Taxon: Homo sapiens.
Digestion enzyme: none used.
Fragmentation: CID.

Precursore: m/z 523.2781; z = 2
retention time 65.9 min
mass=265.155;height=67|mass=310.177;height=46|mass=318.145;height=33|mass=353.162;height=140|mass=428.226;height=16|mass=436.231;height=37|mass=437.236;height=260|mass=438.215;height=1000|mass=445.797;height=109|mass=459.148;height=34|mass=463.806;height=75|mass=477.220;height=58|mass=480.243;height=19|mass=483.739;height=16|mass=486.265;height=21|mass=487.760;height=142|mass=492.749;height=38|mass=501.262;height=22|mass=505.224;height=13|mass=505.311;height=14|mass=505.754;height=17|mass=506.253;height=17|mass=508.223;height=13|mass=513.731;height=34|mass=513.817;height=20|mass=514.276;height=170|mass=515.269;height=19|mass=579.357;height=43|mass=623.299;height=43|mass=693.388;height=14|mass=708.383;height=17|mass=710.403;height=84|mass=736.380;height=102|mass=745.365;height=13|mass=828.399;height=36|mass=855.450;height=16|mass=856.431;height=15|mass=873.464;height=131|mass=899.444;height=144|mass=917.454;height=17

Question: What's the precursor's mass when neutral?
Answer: 1044.542 Da, found by subtracting 1.00728 from the m/z and multiplying the difference by 2.

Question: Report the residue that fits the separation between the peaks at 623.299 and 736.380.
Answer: The observed gap, 113.081, agrees with the residue mass of leucine or isoleucine (L/I), 113.084.

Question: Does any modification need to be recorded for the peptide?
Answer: No, nothing to report.

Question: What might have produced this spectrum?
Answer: ATYMRIYK - very high

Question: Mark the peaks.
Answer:
* 310.18 = y2
* 318.15 = b3-H2O
* 437.24 = y6(2+)
* 487.76 = y7(2+)
* 514.28 = parent-H2O(2+)
* 579.36 = y4
* 623.30 = b5
* 708.38 = a6
* 710.40 = y5
* 736.38 = b6
* 856.43 = y6-NH3
* 873.46 = y6
* 899.44 = b7

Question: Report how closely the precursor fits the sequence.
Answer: The calculated m/z comes out at 523.2786, for an error of -0.9 ppm.

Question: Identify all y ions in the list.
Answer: y2, y4, y5, y6 and y7.

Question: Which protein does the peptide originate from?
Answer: Large ribosomal subunit protein eL21 (RPL21, P46778), residues 28 to 35.